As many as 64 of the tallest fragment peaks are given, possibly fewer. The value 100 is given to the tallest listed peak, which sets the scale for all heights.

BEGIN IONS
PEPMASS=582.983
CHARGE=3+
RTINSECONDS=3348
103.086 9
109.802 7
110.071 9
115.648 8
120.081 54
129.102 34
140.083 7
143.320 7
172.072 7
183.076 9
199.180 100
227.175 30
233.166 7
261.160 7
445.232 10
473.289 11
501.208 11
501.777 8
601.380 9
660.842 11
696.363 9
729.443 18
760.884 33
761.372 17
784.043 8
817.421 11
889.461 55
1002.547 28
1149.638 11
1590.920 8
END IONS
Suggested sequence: LLEAGNFIC[Carbamidomethyl]QALNRK
Certainty: 0.99
PTMs: carbamidomethylation on C9
Matched intensity: 80%
Bonds covered: 9 of 14
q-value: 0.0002
Source protein: Hydroxymethylglutaryl-CoA lyase, mitochondrial (HMGCL, P35914)
Measured neutral mass: 1745.927 Da
Assignments: imm(F) (120.081) | y1-18 (129.102) | int(GN) (172.072) | a2 (199.180) | b2 (227.175) | int(FI-28) (233.166) | int(FI) (261.160) | y7^2 (445.232) | y8^2 (501.777) | y5 (601.380) | y11^2 (660.842) | y12^2 (696.363) | y6 (729.443) | y13^2 (760.884) | y14^2 (817.421) | y7 (889.461) | y8 (1002.547) | y9 (1149.638)

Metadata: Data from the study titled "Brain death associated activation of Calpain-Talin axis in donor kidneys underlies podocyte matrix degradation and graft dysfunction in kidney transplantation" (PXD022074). Sample from Homo sapiens. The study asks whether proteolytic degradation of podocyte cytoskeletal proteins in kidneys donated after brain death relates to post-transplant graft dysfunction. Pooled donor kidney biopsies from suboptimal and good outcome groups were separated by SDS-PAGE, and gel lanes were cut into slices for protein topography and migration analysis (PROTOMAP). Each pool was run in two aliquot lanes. The sample: run type: fraction series; material: kidney cortex biopsy, pooled; fraction: gel slice 17. Enzymatic digestion was performed using trypsin. Instrument: Q Exactive HF.